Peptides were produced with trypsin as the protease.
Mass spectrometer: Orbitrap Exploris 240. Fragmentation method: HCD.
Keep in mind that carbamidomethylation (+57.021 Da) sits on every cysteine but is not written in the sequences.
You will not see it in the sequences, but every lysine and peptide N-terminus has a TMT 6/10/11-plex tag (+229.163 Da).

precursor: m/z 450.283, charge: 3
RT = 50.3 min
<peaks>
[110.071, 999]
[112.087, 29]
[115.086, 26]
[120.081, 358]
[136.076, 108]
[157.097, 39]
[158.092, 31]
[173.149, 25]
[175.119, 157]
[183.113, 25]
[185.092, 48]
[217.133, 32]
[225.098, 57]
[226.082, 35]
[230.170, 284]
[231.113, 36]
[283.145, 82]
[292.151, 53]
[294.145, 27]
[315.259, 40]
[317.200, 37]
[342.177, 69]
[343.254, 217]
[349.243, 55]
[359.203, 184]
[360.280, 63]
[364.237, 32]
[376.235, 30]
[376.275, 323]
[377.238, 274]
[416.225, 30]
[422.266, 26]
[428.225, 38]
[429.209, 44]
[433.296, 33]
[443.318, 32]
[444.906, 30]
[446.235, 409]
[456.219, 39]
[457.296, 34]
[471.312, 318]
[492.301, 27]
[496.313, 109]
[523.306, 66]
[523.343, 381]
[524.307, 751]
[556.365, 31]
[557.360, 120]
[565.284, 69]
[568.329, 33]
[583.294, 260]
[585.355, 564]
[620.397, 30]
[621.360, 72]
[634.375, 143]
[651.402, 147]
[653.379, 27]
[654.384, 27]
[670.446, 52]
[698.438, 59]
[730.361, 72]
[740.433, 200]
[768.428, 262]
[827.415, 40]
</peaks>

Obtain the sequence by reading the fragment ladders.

Precursor m/z 450.283, charge 3+, neutral mass 1347.827 Da.

y series, read from the C-terminus, starting from water plus a proton (19.018):
y1 376.275: +357.257 = K(+229.16)
y2 523.343: +147.068 = F
y3 651.402: +128.059 = Q
From the last y ion up to MH+: 697.43 = a gap (residues unknown)

We read the b series from the N-terminus, starting from a proton (1.007):
b1 343.254: +342.247 = L/I with the terminal +229.16
b2 471.312: +128.058 = Q
b3 585.355: +114.043 = N
b4 698.438: +113.083 = L/I
Last b ion to whole peptide (MH+, less water): 632.39 = a gap (residues unknown)

The sequence assigned to this spectrum is LQNIQFK, and its computed mass is 1347.828 Da. The masses do not tell L from I, so that choice is not read from the ladders.

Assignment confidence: 99%
Annotation:
376.275: y1 +K
523.343: y2 +F
651.402: y3 +Q
343.254: b1 +L
471.312: b2 +Q
585.355: b3 +N
698.438: b4 +I
634.375: y3-NH3
568.329: b3-NH3
315.259: a1
443.318: a2
557.360: a3
670.446: a4
120.081: immonium F
230.170: whole tag